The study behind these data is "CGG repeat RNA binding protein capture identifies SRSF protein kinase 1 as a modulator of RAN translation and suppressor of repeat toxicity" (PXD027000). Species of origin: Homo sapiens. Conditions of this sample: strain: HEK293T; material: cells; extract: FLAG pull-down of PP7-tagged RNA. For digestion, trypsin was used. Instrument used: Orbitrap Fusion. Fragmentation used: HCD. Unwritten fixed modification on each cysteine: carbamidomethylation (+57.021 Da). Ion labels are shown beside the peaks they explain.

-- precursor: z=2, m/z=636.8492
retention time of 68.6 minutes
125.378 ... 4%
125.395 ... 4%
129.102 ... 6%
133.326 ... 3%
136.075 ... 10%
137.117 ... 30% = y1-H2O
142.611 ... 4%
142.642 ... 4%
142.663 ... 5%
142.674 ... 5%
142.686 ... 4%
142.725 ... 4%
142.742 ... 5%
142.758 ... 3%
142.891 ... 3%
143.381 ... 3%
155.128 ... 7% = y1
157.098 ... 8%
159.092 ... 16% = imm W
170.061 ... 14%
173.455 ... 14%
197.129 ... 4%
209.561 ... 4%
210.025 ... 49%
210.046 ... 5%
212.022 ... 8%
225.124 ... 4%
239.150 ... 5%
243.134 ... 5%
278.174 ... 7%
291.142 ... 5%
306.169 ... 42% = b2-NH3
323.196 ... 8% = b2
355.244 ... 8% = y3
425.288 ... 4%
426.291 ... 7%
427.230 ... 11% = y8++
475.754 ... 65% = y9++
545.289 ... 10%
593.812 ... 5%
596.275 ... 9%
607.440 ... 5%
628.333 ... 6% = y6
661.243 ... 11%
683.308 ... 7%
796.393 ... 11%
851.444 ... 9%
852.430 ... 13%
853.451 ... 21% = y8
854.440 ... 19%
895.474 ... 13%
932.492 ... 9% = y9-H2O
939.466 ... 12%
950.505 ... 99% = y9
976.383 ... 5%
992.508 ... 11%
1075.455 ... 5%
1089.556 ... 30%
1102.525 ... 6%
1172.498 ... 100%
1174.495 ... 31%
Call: WK[Label:13C(6)15N(2)]PPQGTDSIK[Label:13C(6)15N(2)]
Assignment confidence: 99%
Precursor error: -0.5 ppm | Backbone bonds with an ion: 5 of 10 | Source protein: Poly(U)-binding-splicing factor PUF60 (PUF60, Q9UHX1)